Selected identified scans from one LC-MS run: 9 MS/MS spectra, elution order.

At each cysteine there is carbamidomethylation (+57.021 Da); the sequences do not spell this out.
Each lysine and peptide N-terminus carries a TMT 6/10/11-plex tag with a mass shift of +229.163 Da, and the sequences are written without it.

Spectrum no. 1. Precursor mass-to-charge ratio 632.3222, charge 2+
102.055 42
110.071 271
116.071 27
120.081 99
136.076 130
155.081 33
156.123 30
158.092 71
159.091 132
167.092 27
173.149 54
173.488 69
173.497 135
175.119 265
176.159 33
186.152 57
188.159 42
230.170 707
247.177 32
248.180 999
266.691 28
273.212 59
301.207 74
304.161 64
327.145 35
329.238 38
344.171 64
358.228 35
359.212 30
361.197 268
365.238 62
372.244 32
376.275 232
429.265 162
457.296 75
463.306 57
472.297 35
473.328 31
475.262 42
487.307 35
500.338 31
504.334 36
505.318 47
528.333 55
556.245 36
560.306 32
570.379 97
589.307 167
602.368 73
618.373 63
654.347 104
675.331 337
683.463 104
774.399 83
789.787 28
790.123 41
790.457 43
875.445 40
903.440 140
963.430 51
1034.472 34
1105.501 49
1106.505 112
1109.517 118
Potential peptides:
1) AGAMDVEWR, 99%
Molecular formula: C52[13C]4H87N14[15N]O16S
Calculated monoisotopic mass: 1262.6280 Da
Precursor mass error: +1.4 ppm
Measured neutral mass: 1262.630 Da
Order taken from the database: none
Ion assignments: 230.170 (cleaved tag) | 675.331 (b5) | 361.197 (y2) | 175.119 (y1) | 589.307 (y4) | 429.265 (b3) | 903.440 (b7) | 159.091 (imm. W) | 774.399 (b6) | 301.207 (b1) | 158.092 (y1-NH3) | 344.171 (y2-NH3) | 273.212 (a1) | 963.430 (y8) | 102.055 (imm. E) | 875.445 (a7) | 358.228 (b2) | 560.306 (b4)

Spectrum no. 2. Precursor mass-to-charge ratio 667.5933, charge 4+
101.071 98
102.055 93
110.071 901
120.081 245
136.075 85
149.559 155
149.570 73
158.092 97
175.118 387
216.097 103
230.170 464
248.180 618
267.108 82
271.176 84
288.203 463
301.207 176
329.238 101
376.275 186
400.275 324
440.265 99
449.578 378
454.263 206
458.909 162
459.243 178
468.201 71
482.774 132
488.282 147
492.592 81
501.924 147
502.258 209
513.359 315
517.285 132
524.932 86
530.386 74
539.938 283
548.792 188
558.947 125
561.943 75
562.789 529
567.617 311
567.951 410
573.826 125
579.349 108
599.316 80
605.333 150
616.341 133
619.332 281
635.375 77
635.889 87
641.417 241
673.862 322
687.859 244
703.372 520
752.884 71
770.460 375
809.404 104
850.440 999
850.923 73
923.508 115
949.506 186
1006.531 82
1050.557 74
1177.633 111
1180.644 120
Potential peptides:
1) AVLQEHGCLHENTVFSQAELR, 99%
Molecular formula: C112[13C]4H184N33[15N]O36S
Calculated monoisotopic mass: 2666.3438 Da
Precursor mass error: +0.1 ppm
Measured neutral mass: 2666.344 Da
Order taken from the database: A18-E19
Ion assignments: 850.440 (y7) | 110.071 (imm. H) | 562.789 (b8^2) | 703.372 (y6) | 230.170 (cleaved tag) | 288.203 (y2) | 175.118 (y1) | 770.460 (b5) | 400.275 (b2) | 513.359 (b3) | 539.938 (b12^3) | 619.332 (b9^2) | 120.081 (imm. F) | 687.859 (b10^2) | 641.417 (b4) | 502.258 (b11^3+i) | 454.263 (b6^2) | 949.506 (y8) | 459.243 (b10^3+i) | 301.207 (b1) | 458.909 (b10^3) | 501.924 (b11^3) | 488.282 (y4) | 616.341 (y5) | 482.774 (b7^2) | 809.404 (b12^2) | 216.097 (int(NT)) | 101.071 (imm. Q) | 158.092 (y1-NH3) | 102.055 (imm. E) | 271.176 (y2-NH3) | 267.108 (int(EH)) | 599.316 (y5-NH3) | 1050.557 (y9) | 850.923 (b13-H2O^2) | 468.201 (int(HGCL))

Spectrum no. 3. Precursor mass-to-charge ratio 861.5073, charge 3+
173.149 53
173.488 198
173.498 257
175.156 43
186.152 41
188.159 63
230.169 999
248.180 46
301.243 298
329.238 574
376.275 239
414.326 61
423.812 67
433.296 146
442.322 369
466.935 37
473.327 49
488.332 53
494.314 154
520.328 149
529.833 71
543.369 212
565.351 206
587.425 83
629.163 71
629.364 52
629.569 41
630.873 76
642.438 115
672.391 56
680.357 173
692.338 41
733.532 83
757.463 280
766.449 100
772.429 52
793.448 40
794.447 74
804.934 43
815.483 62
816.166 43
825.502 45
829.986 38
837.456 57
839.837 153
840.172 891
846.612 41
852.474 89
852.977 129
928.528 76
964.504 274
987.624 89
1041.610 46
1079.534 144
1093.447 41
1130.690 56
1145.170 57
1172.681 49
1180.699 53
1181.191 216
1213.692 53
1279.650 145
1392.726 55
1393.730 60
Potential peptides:
1) KAITDAAMM(ox)AEELKK, 85%
2) KAITDAAM(ox)MAEELKK, 5%
Localization is not certain.
Molecular formula: C102[13C]16H204N22[15N]4O32S2
Calculated monoisotopic mass: 2581.4995 Da
Precursor mass error: +0.2 ppm
Measured neutral mass: 2581.500 Da
Order taken from the database: A2-D5, M9-E11
Ion assignments (best match): 230.169 (cleaved tag) | 840.172 (prec-CH4SO^3) | 376.275 (y1) | 565.351 (b7^2) | 494.314 (b5^2) | 987.624 (b5) | 733.532 (y2) | 587.425 (b1) | 630.873 (b8^2) | 529.833 (b6^2) | 423.812 (y3^2) | 488.332 (y4^2) | 846.612 (y3)
Looks chimeric with: VITVDGNICSGK [z=2] - 433.296 (y2) | 442.322 (b2) | 520.328 (y3) | 543.369 (b3) | 642.438 (b4) | 680.357 (y4) | 757.463 (b5) | 793.448 (y5) | 928.528 (b7) | 964.504 (y7) | 1041.610 (b8) | 1079.534 (y8) | 1279.650 (y10) | 1392.726 (y11)

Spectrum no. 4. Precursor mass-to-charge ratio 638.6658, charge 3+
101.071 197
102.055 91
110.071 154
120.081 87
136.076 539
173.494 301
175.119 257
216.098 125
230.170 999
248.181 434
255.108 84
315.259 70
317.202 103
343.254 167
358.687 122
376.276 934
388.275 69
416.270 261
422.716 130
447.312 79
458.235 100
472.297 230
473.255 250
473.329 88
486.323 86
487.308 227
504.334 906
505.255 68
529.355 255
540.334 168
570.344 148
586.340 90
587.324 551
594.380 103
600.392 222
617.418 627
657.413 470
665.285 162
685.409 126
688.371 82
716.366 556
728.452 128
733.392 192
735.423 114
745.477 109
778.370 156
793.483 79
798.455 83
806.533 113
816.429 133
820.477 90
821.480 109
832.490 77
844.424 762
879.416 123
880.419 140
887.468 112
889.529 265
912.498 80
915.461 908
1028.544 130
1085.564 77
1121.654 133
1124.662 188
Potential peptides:
1) SVIAGYNTTLCCAVR, 99%
Molecular formula: C78[13C]4H137N22[15N]O25S2
Calculated monoisotopic mass: 1912.9702 Da
Precursor mass error: +2.8 ppm
Measured neutral mass: 1912.976 Da
Order taken from the database: N7-T8, C12-V14
Ion assignments: 230.170 (cleaved tag) | 136.076 (imm. Y) | 657.413 (b5) | 416.270 (b2) | 175.119 (y1) | 529.355 (b3) | 600.392 (b4) | 665.285 (y5) | 778.370 (y6) | 879.416 (y7) | 317.202 (b1) | 820.477 (b6) | 388.275 (a2) | 505.255 (y4)

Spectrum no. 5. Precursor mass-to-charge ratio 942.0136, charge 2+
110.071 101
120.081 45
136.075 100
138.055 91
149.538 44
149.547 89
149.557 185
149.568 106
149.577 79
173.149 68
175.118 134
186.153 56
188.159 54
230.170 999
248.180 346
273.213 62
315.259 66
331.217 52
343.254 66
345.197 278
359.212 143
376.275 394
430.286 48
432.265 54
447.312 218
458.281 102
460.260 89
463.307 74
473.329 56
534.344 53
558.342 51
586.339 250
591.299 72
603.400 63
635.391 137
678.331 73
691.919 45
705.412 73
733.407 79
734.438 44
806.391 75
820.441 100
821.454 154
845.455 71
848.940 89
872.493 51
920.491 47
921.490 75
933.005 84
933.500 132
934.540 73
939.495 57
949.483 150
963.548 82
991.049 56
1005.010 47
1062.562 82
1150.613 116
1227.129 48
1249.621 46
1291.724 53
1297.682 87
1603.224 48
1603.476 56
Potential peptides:
1) DLQFSEIGETSAK, 99%
Molecular formula: C77[13C]8H137N17[15N]2O28
Calculated monoisotopic mass: 1882.0090 Da
Precursor mass error: +2.0 ppm
Measured neutral mass: 1882.013 Da
Order taken from the database: G8-E9
Ion assignments: 230.170 (cleaved tag) | 376.275 (y1) | 345.197 (b1) | 586.339 (b3) | 447.312 (y2) | 821.454 (y6) | 949.483 (b6) | 635.391 (y4) | 933.500 (prec-NH3^2) | 1150.613 (y9) | 458.281 (b2) | 820.441 (b5) | 1297.682 (y10) | 933.005 (prec-H2O^2) | 1062.562 (b7) | 733.407 (b4) | 921.490 (a6) | 705.412 (a4) | 934.540 (y7) | 534.344 (y3) | 558.342 (a3) | 430.286 (a2) | 120.081 (imm. F)

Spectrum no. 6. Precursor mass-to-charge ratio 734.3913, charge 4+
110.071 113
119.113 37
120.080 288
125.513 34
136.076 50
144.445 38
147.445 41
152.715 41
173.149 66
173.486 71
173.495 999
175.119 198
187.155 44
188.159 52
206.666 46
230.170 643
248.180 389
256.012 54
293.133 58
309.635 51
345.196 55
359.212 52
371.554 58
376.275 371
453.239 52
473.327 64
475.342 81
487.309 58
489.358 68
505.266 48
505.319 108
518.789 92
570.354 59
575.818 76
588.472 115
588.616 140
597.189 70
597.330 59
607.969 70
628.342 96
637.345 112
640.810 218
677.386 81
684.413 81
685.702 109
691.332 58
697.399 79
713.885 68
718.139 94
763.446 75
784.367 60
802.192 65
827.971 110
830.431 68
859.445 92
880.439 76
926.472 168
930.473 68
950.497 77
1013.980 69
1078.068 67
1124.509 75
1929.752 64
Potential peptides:
1) MGSIFDREDEASPRPGSLAALEK, 90%
Molecular formula: C121[13C]8H210N32[15N]2O41S
Calculated monoisotopic mass: 2933.5323 Da
Precursor mass error: +1.3 ppm
Measured neutral mass: 2933.536 Da
Order taken from the database: M1-S3, I4-D6, R7-D9, A11-S12, P13-L21
Ion assignments: 230.170 (cleaved tag) | 376.275 (y1) | 120.080 (imm. F) | 640.810 (b9^2) | 827.971 (y14^2) | 685.702 (y17^3) | 505.319 (y2) | 684.413 (y11^2) | 880.439 (b6) | 763.446 (y13^2) | 784.367 (b12^2) | 487.309 (y2-H2O) | 505.266 (b3)

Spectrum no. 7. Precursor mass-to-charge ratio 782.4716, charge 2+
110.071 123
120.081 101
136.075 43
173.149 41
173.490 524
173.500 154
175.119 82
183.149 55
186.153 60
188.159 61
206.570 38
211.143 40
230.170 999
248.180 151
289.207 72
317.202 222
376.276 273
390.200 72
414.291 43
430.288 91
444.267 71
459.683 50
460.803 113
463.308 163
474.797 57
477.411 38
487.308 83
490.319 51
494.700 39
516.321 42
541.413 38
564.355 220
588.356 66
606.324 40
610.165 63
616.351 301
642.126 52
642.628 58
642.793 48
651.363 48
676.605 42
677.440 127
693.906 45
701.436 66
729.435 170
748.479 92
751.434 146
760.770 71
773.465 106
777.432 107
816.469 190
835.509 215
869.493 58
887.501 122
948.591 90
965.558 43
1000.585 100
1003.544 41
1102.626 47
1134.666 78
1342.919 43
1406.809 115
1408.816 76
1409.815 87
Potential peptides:
1) SLGEISALTSK, 99%
Molecular formula: C63[13C]8H124N14[15N]2O22
Calculated monoisotopic mass: 1562.9285 Da
Precursor mass error: +0.1 ppm
Measured neutral mass: 1562.929 Da
Order taken from the database: none
Ion assignments: 230.170 (cleaved tag) | 616.351 (b4) | 376.276 (y1) | 317.202 (b1) | 564.355 (y3) | 835.509 (y6) | 816.469 (b6) | 729.435 (b5) | 463.308 (y2) | 677.440 (y4) | 887.501 (b7) | 773.465 (prec-H2O^2) | 1000.585 (b8) | 748.479 (y5) | 430.288 (b2) | 948.591 (y7) | 487.308 (b3) | 1134.666 (y9) | 289.207 (a1) | 588.356 (a4) | 701.436 (a5) | 869.493 (b7-H2O) | 474.797 (y7^2)

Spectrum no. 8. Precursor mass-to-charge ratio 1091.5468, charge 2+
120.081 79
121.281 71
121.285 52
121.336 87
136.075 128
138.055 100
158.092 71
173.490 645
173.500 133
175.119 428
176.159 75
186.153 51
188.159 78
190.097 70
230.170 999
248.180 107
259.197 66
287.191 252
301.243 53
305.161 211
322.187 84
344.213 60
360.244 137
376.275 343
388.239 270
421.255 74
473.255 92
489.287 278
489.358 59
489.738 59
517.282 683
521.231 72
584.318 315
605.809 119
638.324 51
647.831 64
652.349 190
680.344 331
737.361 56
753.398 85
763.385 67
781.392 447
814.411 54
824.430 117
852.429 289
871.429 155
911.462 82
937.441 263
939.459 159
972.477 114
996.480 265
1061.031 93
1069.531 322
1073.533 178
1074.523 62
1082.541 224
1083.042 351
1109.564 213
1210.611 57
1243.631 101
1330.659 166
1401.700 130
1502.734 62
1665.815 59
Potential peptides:
1) GTEYTASGLTTGTEYVFR, 99%
Molecular formula: C94[13C]4H149N22[15N]O33
Calculated monoisotopic mass: 2181.0793 Da
Precursor mass error: -0.1 ppm
Measured neutral mass: 2181.079 Da
Order taken from the database: T13-E14
Ion assignments: 230.170 (cleaved tag) | 517.282 (b3) | 781.392 (b5) | 175.119 (y1) | 1083.042 (prec-NH3^2) | 680.344 (b4) | 584.318 (y4) | 852.429 (b6) | 489.287 (a3) | 388.239 (b2) | 996.480 (b8) | 287.191 (b1) | 1082.541 (prec-H2O^2) | 1109.564 (b9) | 305.161 (y2-NH3) | 652.349 (a4) | 1073.533 (y9) | 1330.659 (y12) | 939.459 (b7) | 871.429 (y7) | 360.244 (a2) | 1401.700 (y13) | 136.075 (imm. Y) | 824.430 (a6) | 972.477 (y8) | 1243.631 (y11) | 753.398 (a5) | 322.187 (y2) | 911.462 (a7) | 120.081 (imm. F) | 421.255 (y3) | 158.092 (y1-NH3) | 763.385 (b5-H2O) | 259.197 (a1) | 1502.734 (y14) | 1665.815 (y15) | 1210.611 (b10) | 814.411 (y6)

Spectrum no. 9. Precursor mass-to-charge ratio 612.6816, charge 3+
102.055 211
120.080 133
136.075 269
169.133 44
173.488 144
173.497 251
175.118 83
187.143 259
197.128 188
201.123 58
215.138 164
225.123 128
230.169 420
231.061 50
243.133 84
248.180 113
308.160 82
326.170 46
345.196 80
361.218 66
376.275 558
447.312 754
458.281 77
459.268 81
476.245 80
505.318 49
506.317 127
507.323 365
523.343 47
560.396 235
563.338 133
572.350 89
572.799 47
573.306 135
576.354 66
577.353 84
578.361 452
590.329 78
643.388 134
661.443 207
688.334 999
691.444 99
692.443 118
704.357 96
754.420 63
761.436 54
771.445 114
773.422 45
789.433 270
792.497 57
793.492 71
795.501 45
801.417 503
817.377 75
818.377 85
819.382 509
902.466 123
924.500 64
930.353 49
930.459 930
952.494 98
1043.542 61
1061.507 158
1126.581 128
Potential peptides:
1) YLGPEYLQAIANVR, 90%
Molecular formula: C82[13C]4H135N20[15N]O23
Calculated monoisotopic mass: 1835.0144 Da
Precursor mass error: +4.6 ppm
Measured neutral mass: 1835.023 Da
Order taken from the database: Y1-L2, P4-E5, A11-V13
Ion assignments: 230.169 (cleaved tag) | 789.433 (b5) | 136.075 (imm. Y) | 102.055 (imm. E) | 643.388 (y6) | 563.338 (b3) | 506.317 (b2) | 771.445 (y7) | 952.494 (b6) | 572.350 (y5) | 175.118 (y1) | 459.268 (y4) | 924.500 (a6) | 754.420 (y7-NH3) | 761.436 (a5)

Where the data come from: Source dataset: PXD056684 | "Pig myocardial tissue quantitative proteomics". The sample under study is from Sus scrofa domesticus. The sample: strain: Large White; material: myocardial tissue. The protease used was trypsin. Fragment spectra were generated by HCD and measured on Orbitrap Fusion.